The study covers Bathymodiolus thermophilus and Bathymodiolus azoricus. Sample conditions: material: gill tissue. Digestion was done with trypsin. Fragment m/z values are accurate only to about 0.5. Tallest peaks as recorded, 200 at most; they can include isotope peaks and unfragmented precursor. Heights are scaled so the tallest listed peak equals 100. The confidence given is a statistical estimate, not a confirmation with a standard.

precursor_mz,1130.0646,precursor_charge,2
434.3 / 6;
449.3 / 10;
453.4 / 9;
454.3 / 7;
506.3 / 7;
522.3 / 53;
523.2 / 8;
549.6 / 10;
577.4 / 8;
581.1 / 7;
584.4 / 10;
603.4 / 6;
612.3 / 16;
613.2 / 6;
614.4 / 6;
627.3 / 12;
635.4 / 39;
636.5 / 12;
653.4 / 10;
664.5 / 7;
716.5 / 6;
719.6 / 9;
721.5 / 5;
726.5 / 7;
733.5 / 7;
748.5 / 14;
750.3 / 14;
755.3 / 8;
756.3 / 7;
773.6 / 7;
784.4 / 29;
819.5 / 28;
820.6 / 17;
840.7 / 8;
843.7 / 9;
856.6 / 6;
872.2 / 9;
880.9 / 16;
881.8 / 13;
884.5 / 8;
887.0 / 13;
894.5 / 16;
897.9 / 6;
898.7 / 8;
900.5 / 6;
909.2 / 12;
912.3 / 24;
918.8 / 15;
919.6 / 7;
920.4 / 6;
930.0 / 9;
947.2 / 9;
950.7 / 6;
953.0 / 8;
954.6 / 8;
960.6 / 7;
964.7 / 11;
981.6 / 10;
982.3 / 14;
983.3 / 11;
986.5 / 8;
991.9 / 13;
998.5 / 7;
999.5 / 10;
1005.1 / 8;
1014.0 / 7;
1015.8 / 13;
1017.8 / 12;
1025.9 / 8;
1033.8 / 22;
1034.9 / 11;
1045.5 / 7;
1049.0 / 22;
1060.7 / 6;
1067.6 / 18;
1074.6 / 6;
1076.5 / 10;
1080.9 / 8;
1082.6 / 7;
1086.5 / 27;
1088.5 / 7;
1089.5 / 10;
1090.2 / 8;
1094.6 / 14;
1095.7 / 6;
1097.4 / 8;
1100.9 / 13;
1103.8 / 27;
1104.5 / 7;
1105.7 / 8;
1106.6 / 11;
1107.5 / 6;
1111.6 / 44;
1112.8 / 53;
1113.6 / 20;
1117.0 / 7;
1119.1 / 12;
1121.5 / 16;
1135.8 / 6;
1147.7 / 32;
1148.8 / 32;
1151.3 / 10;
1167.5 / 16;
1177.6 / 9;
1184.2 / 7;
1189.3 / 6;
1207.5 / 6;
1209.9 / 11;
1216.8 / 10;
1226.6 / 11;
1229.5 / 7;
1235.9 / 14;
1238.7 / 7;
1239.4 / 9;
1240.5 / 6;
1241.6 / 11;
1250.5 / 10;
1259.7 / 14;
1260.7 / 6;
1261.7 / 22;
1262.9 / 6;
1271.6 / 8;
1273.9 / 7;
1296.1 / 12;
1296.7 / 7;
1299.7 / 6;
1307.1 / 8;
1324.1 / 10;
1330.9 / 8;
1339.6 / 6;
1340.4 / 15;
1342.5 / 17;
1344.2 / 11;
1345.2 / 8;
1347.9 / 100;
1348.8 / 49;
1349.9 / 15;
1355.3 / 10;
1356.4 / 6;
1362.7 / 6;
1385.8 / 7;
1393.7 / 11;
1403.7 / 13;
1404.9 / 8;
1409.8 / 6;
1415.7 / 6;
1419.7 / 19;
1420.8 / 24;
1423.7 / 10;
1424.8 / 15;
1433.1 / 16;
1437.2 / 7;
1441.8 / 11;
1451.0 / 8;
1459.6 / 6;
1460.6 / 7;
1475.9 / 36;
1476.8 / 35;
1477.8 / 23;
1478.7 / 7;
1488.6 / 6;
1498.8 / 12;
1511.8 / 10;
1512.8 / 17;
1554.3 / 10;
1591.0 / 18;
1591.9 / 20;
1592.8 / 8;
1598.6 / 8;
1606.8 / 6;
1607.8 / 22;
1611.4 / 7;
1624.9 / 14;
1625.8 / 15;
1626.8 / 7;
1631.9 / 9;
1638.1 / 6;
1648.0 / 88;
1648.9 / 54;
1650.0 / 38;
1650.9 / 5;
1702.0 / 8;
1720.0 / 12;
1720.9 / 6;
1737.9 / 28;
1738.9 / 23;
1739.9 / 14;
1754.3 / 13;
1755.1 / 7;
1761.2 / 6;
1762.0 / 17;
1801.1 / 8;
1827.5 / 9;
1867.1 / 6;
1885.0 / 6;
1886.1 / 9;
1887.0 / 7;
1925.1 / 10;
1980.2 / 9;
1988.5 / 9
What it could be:
1) YDGYIGDGASLNDVAIIFLDK: 0.99
Mods: none
Elemental formula: C103H155N23O34
Theoretical neutral mass: 2258.1107 Da
Precursor error: +1.8 ppm
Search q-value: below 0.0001
Order not fixed by the main ion series: Y1-I5, G8-A9, D13-V14, L19-K21
Marked peaks:
y4	522.3
y4 isotope	523.2
a5	584.4
b5	612.3
b5 isotope	613.2
y5	635.4
y5 isotope	636.5
y6	748.5
b7	784.4
y7	819.5
y7 isotope	820.6
a9	884.5
b9	912.3
b10	999.5
y9	1033.8
y9 isotope	1034.9
y10	1147.7
b12	1226.6
y12	1347.9
y12 isotope	1348.8
y14	1475.9
y14 isotope	1476.8
b15	1511.8
y15	1591.0
y15 isotope	1591.9
b16-H2O	1606.8
b16-NH3	1607.8
y16	1648.0
y16 isotope	1648.9
b17	1737.9
b17 isotope	1738.9
b18	1885.0